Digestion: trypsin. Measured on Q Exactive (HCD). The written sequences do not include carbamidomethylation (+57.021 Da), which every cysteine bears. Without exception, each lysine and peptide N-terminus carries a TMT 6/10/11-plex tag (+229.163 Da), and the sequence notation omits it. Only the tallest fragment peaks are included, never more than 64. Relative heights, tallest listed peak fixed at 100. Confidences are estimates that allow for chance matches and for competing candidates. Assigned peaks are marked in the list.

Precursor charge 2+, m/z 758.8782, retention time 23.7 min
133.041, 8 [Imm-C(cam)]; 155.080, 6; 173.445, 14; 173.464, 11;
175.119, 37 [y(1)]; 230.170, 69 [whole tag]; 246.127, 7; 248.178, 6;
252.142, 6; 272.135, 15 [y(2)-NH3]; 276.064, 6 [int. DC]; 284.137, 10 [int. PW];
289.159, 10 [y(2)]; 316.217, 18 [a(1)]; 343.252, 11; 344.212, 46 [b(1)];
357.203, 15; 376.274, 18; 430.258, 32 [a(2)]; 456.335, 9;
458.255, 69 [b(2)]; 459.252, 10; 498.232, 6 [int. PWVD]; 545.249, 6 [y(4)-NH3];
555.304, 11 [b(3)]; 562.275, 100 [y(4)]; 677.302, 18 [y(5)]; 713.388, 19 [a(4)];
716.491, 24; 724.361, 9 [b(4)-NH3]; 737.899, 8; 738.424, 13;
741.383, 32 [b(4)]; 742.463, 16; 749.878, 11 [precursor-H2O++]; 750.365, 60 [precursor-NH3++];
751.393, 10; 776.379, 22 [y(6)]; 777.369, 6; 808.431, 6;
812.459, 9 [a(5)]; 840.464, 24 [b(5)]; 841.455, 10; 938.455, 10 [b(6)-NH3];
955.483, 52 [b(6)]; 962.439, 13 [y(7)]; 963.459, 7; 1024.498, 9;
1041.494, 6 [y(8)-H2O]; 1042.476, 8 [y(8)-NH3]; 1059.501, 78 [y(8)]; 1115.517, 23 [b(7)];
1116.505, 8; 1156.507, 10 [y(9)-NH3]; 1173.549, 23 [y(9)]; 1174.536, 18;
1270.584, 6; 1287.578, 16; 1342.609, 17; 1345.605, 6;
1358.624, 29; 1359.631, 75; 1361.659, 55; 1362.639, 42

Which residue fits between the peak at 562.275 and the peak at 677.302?
Gap of 115.027 observed, consistent with residue mass 115.027 for aspartate (D).

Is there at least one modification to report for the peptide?
Negative.

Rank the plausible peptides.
{"NNPWVDCINR": 0.99}

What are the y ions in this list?
y1, y2, y4, y5, y6, y7, y8 and y9.

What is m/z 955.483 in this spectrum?
Identity of m/z 955.483: b(6) - the first 6 residues (NNPWVD), charge 1+.